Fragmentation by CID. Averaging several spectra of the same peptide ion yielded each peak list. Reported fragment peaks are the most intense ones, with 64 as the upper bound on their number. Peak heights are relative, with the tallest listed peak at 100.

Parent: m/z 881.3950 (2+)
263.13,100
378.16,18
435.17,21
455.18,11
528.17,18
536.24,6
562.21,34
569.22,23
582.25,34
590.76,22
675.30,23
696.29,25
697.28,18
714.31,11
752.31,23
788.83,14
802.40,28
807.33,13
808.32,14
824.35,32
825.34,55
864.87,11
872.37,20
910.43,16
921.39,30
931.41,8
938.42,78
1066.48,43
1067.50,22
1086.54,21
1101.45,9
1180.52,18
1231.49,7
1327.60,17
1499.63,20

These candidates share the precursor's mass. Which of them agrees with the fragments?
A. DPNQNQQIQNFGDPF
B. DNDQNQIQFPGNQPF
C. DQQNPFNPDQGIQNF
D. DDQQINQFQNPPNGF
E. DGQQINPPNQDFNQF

(A)
Matched b and y fragment ions: 15 for A, 2 for B, 0 for C, 2 for D and 0 for E.

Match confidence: 0.99
Fragment assignments: 263.13 y2 +PF, 378.16 y3 +D, 435.17 y4 +G, 582.25 y5 +F, 696.29 y6 +N, 824.35 y7 +Q, 455.18 b4, 569.22 b5 +N, 697.28 b6 +Q, 825.34 b7 +Q, 938.42 b8 +I, 1066.48 b9 +Q, 1180.52 b10 +N, 1327.60 b11 +F, 1499.63 b13 +GD, 807.33 b7-H2O, 808.32 b7-NH3, 921.39 b8-NH3, 910.43 a8, 872.37 precursor-H2O 2+